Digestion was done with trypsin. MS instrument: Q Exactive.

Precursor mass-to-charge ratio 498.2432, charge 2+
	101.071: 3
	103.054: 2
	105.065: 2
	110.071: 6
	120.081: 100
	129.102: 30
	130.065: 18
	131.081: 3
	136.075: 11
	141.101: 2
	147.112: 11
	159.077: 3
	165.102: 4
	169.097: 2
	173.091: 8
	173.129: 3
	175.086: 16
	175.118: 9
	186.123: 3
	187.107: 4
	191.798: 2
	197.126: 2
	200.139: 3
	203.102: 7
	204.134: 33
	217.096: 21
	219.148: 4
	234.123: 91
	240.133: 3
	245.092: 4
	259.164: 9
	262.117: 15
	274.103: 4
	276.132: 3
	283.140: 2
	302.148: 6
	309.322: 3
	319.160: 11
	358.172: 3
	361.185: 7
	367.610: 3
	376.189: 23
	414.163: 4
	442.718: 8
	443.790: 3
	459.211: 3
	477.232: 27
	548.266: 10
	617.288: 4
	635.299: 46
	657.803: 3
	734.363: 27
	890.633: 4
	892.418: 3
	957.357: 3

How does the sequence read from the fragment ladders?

The neutral mass of the precursor (m/z 498.2432, 2+) is 994.472 Da.

y series, C-terminal end first, starting from the mass of water plus a proton (19.018):
y1 147.112: +128.094 = K
y2 204.134: +57.022 = G
y3 319.160: +115.026 = D
y5 477.232: +158.072 = a gap (could be A + S, or G + T, in either order)
y6 548.266: +71.034 = A
y7 635.299: +87.033 = S
y8 734.363: +99.064 = V
Beyond the last y ion, up to the whole peptide (MH+): 261.12 = a gap (could be F + N, in either order)

b series read N-terminus first; origin at a proton (1.007):
b2 262.117: +261.110 = a gap (could be F + N, in either order)
b3 361.185: +99.068 = V

These singly charged ions give only part of the sequence: [gap 261.110]VSA[gap 158.072]DGK.

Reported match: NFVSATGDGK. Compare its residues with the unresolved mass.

Gap 261.110 -> NF (261.111)
Gap 158.072 -> TG (158.069)
Its calculated mass is 994.472 Da, and the precursor gives 994.472.

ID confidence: very strong, 99%
Identified fragments: imm F at 120.081, a2 at 234.123, y7 at 635.299, y2 at 204.134, y1-H2O at 129.102, y5 at 477.232, y8 at 734.363, b2 at 262.117, y1 at 147.112, y3 at 319.160, y6 at 548.266, AT internal at 173.091, b3 at 361.185, TGD internal at 274.103, b2-NH3 at 245.092, y7-H2O at 617.288, y2-NH3 at 187.107, y4-H2O at 358.172, SA-CO internal at 131.081, y2-H2O at 186.123, SA internal at 159.077